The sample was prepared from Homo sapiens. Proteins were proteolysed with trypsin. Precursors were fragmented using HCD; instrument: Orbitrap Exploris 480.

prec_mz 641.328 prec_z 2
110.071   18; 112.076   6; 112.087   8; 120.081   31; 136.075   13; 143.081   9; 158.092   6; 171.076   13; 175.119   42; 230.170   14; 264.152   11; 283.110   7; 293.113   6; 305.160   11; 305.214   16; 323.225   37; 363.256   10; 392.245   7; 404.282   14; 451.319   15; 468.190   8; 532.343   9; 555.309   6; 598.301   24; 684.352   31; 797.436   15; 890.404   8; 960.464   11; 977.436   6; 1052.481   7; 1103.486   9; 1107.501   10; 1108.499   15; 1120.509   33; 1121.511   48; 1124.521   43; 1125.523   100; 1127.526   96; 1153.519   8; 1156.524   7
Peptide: [TMTpro]-SYEIM[Dioxidation]FR, 90%
Calculated mass: 1280.6396 Da
Cleavages seen: 6 of 6
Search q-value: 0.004
From protein: Basement membrane-specific heparan sulfate proteoglycan core protein (HSPG2, P98160)
Position in protein: 1458-1464
Precursor neutral mass: 1280.641 Da
Residues the ladder does not order: none
Peak assignments:
m/z 112.087: Imm-R-17
m/z 120.081: Imm-F
m/z 136.075: Imm-Y
m/z 158.092: y1-17
m/z 175.119: y1
m/z 305.160: y2-17
m/z 305.214: cleaved tag
m/z 392.245: b1
m/z 468.190: y3-17
m/z 555.309: b2
m/z 598.301: y4
m/z 684.352: b3
m/z 797.436: b4
m/z 890.404: y6
m/z 960.464: b5